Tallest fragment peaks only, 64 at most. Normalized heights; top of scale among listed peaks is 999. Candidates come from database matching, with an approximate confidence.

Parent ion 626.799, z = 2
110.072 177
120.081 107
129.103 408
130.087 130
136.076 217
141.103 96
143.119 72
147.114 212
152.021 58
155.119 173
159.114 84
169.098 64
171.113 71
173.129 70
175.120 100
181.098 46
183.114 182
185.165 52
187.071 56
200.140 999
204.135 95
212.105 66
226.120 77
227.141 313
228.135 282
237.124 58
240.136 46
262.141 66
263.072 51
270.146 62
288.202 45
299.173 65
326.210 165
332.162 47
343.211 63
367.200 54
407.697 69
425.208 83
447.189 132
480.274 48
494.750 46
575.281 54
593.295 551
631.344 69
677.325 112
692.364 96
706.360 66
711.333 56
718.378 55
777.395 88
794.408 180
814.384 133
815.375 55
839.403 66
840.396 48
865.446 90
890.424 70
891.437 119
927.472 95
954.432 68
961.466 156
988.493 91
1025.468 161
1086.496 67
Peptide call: NIAN(+0.98)M(+15.99)VPAYDK
Confidence: almost certain
PTMs: deamidation on N4 and oxidation on M5 | Chemical formula: C54H85N13O19S | Calculated mass: 1251.5805 Da | Order not fixed by the main ion series: N1-I2, P7-A8
Fragment assignments: {"129.10": "y1-H2O", "130.09": "y1-NH3", "136.08": "imm(Y)", "147.11": "y1", "200.14": "a2", "228.14": "b2", "262.14": "y2", "299.17": "b3", "332.16": "internal PAY", "425.21": "y3", "447.19": "internal PAYD", "575.28": "y5-H2O", "593.30": "y5", "692.36": "y6", "839.40": "y7", "890.42": "y8-CH4SO", "954.43": "y8", "961.47": "y9-CH4SO", "1025.47": "y9"}

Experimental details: Enzyme used for proteolysis: trypsin. Spectra were acquired by HCD fragmentation.